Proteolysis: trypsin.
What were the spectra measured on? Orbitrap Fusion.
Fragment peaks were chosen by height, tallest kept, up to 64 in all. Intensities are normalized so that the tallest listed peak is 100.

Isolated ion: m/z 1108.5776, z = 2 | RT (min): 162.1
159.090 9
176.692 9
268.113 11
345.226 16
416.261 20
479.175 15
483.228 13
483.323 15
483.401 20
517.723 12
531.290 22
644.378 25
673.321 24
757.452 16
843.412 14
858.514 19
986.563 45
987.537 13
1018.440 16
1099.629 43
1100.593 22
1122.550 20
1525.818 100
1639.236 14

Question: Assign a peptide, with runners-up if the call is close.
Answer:
  VLTEM(ox)TPDDVIQTLLDAGLR (prob. 0.99)

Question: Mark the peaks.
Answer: 345.226 is y3, 416.261 is y4, 531.290 is y5, 644.378 is y6, 673.321 is b6-H2O, 757.452 is y7, 858.514 is y8, 986.563 is y9, 1018.440 is b9, 1099.629 is y10, 1525.818 is y14

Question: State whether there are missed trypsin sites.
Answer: No site was missed.

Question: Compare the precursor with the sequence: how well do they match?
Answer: The computed m/z is 1108.5776; the error is therefore 0.0 ppm.